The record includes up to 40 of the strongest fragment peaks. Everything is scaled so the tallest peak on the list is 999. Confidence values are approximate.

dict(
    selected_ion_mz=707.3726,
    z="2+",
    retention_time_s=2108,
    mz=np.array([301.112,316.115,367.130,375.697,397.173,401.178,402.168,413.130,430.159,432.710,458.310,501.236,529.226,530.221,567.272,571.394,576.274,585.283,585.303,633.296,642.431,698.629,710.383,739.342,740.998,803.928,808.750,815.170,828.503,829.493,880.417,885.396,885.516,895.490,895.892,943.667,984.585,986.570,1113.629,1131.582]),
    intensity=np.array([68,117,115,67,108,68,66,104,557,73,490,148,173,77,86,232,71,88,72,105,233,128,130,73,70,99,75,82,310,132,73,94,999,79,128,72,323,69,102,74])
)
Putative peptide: NADEVGGEALGRLL
Estimated probability: 99%
PTMs: none
Chemical formula: C59H100N18O22
Precursor error: +3.3 ppm
Share of listed intensity explained: 62%
Backbone bonds with an ion: 8 of 13
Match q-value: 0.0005
From protein: Beta-globin (Hbb-bs, A8DUK4)
Position in protein: 20-33
Order not fixed by the main ion series: N1-D3, G7-E8, G11-R12
Annotated peaks:
- b3, 301.112
- ADE internal, 316.115
- b4-NH3, 413.130
- b4, 430.159
- y4, 458.310
- b5, 529.226
- y5, 571.394
- b12-H2O++, 576.274
- b12++, 585.283
- y6, 642.431
- y8, 828.503
- y9, 885.516
- y10, 984.585
- y11, 1113.629

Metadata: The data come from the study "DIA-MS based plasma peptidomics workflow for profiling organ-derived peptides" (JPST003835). Sample from Mus musculus. Sample details: material: plasma; extract: endogenous peptide extract. A protease was not used on the sample before the peptides were measured. The measurements were made on timsTOF HT.